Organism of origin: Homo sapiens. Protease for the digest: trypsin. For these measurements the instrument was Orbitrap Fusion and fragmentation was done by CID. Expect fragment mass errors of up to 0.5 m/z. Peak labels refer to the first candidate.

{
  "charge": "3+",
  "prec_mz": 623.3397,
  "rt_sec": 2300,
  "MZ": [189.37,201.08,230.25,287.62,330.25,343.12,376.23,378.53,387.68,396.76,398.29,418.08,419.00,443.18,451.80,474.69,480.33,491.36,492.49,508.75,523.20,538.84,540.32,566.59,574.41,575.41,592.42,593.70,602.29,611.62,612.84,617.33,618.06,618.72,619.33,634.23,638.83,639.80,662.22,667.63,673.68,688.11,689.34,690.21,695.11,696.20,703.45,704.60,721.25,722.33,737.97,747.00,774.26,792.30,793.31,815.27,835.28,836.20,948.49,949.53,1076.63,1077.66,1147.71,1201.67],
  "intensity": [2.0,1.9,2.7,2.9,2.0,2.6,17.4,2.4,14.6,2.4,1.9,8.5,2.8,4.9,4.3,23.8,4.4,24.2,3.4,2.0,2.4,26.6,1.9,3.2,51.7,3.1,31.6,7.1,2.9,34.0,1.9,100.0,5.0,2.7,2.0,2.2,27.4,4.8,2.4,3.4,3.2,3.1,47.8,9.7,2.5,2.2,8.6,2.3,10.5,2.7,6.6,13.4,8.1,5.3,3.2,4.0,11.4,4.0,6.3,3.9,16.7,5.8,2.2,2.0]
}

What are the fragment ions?
376.23 is y1 +K[+229.1629] | 491.36 is y2 +D | 592.42 is y3 +T | 721.25 is y4 +E | 792.30 is y5 +A | 396.76 is y5 2+ | 835.28 is b5 | 948.49 is b6 +L | 474.69 is b6 2+ | 1076.63 is b7 +Q | 538.84 is b7 2+ | 1147.71 is b8 +A | 574.41 is b8 2+ | 638.83 is b9 2+ +E | 689.34 is b10 2+ +T | 747.00 is b11 2+ +D | 703.45 is y4-H2O | 774.26 is y5-H2O | 737.97 is b11-H2O 2+ | 617.33 is prec-H2O 3+ | 492.49 is y2 isotope | 704.60 is y4-H2O isotope | 722.33 is y4 isotope | 793.31 is y5 isotope | 836.20 is b5 isotope | 949.53 is b6 isotope | 1077.66 is b7 isotope

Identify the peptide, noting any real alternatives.
* [+229.1629]-ELTDFLQAETDK[+229.1629], confident

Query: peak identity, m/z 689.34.
The peak at m/z 689.34 comes from b10 2+, that is, the first 10 residues (ELTDFLQAET), charge 2+.